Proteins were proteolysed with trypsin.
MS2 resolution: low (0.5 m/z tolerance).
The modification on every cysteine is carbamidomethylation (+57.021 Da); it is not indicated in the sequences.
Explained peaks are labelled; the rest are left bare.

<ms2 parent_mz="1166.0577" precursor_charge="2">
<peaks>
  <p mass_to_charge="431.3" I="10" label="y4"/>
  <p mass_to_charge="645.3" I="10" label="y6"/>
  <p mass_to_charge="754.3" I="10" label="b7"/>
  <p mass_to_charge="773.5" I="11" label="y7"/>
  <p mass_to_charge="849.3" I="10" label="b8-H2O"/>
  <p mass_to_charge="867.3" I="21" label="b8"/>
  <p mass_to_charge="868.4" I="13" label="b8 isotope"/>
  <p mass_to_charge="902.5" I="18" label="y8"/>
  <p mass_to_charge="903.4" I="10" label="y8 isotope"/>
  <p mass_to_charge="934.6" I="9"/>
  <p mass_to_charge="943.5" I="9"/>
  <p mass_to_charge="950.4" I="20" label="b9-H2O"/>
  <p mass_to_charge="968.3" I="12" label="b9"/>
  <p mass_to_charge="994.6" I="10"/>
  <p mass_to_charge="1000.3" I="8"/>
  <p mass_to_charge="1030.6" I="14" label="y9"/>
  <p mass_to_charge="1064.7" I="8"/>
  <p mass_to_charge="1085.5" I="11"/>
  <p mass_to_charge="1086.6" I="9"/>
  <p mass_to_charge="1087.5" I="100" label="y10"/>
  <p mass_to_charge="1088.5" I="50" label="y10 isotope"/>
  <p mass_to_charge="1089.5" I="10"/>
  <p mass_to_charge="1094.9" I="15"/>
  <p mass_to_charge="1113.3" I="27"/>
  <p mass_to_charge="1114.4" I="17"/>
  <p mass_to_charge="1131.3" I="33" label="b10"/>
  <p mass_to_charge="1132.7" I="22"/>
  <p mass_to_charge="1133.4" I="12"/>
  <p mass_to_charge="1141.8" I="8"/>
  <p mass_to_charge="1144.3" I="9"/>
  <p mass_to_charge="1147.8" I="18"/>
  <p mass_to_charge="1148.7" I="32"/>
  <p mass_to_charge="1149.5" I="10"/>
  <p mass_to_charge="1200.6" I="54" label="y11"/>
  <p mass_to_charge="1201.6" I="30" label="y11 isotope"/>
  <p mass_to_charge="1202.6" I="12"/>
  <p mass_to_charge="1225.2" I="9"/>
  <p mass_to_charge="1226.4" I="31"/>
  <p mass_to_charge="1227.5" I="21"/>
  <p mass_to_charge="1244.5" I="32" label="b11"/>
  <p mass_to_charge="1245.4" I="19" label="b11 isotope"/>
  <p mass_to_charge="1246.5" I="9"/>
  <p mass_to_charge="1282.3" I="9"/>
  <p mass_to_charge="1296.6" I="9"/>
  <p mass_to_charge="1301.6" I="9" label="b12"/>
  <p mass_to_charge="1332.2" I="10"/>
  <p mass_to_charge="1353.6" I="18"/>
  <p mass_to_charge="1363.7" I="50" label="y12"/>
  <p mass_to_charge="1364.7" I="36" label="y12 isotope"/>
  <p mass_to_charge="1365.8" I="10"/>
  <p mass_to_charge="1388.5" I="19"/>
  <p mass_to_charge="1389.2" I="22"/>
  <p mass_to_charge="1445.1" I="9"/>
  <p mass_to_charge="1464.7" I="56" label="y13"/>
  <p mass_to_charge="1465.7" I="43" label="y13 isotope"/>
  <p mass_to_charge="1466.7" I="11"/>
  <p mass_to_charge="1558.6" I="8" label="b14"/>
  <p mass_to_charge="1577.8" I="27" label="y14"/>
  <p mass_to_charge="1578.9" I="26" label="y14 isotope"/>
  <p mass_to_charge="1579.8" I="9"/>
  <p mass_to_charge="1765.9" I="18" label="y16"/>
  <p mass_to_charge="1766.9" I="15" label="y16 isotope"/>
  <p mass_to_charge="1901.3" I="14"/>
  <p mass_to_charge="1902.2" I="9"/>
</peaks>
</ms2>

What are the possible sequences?
GGCQYGMLTYLGQEQTLNLGK
Estimated confidence: 99%

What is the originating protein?
Lysophosphatidic acid phosphatase type 6 (A0A8W8P0T4), residues 123 to 143 (not unique: other genes encoding it, 1).

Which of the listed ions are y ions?
y4, y6, y7, y8, y9, y10, y11, y12, y13, y14 and y16.

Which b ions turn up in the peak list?
b7, b8, b9, b10, b11, b12 and b14.

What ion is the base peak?
The ion y10 accounts for m/z 1087.5: the last 10 residues (GQEQTLNLGK), charge 1+.